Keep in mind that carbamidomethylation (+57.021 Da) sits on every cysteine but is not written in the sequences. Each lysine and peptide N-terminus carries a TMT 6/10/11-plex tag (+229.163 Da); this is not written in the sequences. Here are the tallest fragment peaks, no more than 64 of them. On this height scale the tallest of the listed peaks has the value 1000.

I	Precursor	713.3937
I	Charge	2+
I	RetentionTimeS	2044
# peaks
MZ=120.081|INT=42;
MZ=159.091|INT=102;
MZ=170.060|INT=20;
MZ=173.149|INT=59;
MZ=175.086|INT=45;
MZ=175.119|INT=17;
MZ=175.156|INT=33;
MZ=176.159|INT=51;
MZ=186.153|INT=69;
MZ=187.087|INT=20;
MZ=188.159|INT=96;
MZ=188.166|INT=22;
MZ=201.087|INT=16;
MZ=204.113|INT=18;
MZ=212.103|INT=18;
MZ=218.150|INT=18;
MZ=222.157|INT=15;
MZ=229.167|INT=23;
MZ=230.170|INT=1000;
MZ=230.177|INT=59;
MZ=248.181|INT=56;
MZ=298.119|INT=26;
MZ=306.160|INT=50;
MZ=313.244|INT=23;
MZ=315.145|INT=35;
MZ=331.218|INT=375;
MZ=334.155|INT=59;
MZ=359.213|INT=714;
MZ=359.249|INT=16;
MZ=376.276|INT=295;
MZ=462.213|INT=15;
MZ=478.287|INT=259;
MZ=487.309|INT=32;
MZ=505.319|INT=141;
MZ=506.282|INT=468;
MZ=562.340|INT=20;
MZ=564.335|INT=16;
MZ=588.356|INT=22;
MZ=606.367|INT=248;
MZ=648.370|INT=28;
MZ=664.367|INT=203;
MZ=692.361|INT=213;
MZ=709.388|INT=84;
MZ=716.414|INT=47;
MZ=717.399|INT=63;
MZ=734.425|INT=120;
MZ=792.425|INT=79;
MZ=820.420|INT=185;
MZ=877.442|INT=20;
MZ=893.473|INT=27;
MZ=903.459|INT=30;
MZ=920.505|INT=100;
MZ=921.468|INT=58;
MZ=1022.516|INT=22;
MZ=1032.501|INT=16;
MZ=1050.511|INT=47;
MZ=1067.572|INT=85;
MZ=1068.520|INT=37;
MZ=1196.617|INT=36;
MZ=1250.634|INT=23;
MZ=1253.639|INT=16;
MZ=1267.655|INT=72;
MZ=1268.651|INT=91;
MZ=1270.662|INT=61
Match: EFWQTEK
Assignment confidence: confident
Competing matches: none
Elemental formula: C61[13C]8H102N12[15N]2O18
Share of listed intensity explained: 81%
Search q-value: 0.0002
From protein: Calcium uptake protein 1, mitochondrial (Micu1, A0A0G2K0T5)
Residues: 182-188
Organism: Rattus norvegicus
Residues the ladder does not order: none
Peak labels: 376.276 [y1], 505.319 [y2], 606.367 [y3], 734.425 [y4], 920.505 [y5], 1067.572 [y6], 359.213 [b1], 506.282 [b2], 692.361 [b3], 820.420 [b4], 921.468 [b5], 1050.511 [b6], 359.249 [y1-NH3], 487.309 [y2-H2O], 588.356 [y3-H2O], 716.414 [y4-H2O], 717.399 [y4-NH3], 903.459 [b5-H2O], 1032.501 [b6-H2O], 331.218 [a1], 478.287 [a2], 664.367 [a3], 792.425 [a4], 893.473 [a5], 1022.516 [a6], 306.160 [internal FW-CO], 315.145 [internal WQ], 334.155 [internal FW], 462.213 [internal FWQ], 120.081 [Imm-F], 159.091 [Imm-W], 230.170 [intact tag]

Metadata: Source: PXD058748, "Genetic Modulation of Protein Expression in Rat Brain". The sample material stems from Rattus norvegicus. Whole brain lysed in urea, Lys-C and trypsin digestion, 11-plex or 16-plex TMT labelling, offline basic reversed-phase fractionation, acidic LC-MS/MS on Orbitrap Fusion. Sample conditions: material: whole brain. Protein digestion was performed with trypsin. The mass spectrometer used was Orbitrap Fusion, with HCD as the fragmentation method.